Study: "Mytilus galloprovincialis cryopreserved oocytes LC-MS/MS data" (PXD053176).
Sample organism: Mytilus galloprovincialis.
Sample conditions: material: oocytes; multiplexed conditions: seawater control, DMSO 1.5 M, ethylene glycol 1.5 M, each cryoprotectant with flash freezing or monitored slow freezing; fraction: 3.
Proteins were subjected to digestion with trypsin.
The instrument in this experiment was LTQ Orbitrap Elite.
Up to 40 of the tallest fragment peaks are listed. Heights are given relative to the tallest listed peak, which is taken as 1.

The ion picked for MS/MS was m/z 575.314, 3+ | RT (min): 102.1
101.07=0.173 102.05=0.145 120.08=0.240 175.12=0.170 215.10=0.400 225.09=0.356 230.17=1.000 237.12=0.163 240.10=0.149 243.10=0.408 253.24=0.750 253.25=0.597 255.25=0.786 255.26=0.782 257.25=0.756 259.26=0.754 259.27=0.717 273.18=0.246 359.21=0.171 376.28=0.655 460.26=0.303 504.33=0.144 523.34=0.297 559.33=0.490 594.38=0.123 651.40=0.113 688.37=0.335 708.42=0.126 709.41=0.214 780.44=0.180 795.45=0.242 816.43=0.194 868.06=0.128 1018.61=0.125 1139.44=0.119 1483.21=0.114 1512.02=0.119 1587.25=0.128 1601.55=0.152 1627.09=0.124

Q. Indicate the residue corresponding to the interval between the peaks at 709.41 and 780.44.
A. The gap is 71.03, which matches alanine (A), residue mass 71.04.

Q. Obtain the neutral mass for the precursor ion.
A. Evaluating 3 × (m/z − 1.00728) gives 1722.920 Da.

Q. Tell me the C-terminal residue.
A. Lysine, K.

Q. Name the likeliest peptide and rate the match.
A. (tmt)-ETVEQQADAFK(tmt) 99%

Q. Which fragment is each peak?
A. 230.17 = cleaved tag; 376.28 = y1; 559.33 = b3; 688.37 = b4; 460.26 = b2; 523.34 = y2; 120.08 = imm(F); 709.41 = y4; 816.43 = b5; 780.44 = y5; 101.07 = imm(Q); 359.21 = b1; 102.05 = imm(E); 594.38 = y3